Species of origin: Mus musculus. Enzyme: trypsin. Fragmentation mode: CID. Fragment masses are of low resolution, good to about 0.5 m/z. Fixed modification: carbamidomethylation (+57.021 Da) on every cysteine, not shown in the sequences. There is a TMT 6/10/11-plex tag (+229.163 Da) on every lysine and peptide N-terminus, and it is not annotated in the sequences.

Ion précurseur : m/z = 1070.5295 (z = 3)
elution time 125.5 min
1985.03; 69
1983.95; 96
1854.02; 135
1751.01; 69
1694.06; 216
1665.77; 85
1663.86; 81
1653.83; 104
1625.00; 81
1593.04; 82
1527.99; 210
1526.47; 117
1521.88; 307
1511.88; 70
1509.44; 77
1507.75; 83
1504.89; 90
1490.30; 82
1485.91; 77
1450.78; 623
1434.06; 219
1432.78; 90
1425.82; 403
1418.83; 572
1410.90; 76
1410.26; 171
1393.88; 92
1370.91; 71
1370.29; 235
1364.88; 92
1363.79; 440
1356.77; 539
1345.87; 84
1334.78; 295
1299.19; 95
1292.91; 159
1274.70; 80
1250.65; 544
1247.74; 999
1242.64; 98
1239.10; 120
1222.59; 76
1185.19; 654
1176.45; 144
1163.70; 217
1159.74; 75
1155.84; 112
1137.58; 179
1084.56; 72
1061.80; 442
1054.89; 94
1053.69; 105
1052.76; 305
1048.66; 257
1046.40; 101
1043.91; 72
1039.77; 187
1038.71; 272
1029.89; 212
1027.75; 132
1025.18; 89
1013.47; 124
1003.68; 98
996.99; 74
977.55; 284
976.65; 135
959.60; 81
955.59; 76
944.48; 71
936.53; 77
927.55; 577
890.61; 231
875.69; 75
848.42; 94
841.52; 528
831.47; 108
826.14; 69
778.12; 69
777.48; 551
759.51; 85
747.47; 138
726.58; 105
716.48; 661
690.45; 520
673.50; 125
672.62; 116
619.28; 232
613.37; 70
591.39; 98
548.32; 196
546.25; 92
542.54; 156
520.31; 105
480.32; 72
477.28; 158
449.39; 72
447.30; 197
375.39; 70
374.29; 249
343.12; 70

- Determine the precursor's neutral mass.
  The value is 3208.567 Da, the product of (m/z − 1.00728) and 3.

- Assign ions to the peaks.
  374.29 → y4
546.25 → y6
716.48 → y8
831.47 → y9
944.48 → y10
1356.77 → y15
1485.91 → y16
1185.19 → y25^2+
1299.19 → y27^2+
1334.78 → y28^2+
1370.29 → y29^2+
542.54 → b3
613.37 → b4
726.58 → b5
841.52 → b6
955.59 → b7
1084.56 → b8
1425.82 → b12
1854.02 → b16
927.55 → b16^2+
1061.80 → b19^2+
1247.74 → b23^2+
1418.83 → b27^2+
1013.47 → y11-18
1137.58 → b9-18
1504.89 → b13-18
1052.76 → b19-18^2+
1509.44 → b30-18^2+
1242.64 → y26^2+ or y14-17
375.39 → y4 isotope

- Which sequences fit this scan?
  LQAALDNEAGGRPAMEPGNGSLDLGGDAAGR (99%)

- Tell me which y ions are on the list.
  y4, y6, y8, y9, y10, y15, y16, y25, y27, y28 and y29.

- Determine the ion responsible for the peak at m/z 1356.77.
  Peak m/z 1356.77 -> y15: the last 15 residues (PGNGSLDLGGDAAGR), charge 1+.

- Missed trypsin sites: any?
  The peptide contains none.